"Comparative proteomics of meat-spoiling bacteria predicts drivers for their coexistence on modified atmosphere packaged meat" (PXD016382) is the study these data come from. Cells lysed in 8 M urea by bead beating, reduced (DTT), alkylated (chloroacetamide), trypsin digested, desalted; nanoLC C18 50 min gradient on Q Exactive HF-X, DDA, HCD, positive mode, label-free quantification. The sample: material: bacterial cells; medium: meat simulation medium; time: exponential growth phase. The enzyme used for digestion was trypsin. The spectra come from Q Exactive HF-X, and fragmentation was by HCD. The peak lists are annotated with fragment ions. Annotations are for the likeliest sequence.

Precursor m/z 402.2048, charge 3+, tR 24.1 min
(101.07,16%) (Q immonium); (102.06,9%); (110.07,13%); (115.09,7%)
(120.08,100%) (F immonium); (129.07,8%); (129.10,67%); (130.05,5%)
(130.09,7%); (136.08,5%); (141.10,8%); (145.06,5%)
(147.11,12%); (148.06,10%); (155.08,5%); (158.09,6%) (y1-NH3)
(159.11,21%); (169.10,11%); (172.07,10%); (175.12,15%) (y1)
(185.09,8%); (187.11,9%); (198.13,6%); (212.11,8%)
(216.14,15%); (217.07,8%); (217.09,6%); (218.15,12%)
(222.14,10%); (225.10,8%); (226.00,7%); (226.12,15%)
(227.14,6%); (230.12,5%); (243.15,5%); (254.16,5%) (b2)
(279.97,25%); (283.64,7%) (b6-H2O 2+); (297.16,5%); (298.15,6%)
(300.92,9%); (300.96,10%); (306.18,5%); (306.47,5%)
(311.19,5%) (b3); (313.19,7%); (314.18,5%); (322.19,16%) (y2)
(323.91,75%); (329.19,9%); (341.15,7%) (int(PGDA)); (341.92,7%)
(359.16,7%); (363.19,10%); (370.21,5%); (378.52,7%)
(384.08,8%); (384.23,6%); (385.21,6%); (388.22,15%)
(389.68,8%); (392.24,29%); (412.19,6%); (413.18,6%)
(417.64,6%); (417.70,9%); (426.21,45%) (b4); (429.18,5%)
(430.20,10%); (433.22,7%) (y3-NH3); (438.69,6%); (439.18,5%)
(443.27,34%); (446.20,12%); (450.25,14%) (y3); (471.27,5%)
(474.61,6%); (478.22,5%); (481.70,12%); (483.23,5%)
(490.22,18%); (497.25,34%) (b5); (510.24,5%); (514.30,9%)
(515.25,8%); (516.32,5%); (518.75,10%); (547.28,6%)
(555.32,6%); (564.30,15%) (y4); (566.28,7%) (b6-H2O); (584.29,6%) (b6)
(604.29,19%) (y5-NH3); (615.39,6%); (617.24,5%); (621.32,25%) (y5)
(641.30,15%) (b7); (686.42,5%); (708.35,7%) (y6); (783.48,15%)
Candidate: RPGDASGNQFR
Estimated probability: 99%
Elemental formula: C49H77N19O17 | Calculated mass: 1203.5745 Da | Mass error: +15.0 ppm | Intensity explained: 31% | Cleavages seen: 9 of 10 | Protein match: Glycoside hydrolase family 38 C-terminal domain-containing protein (RAK27_00150, A0AAW9JTP4) | Residues: 708-718 | Species: Carnobacterium maltaromaticum | Residues the ladder does not order: R1-P2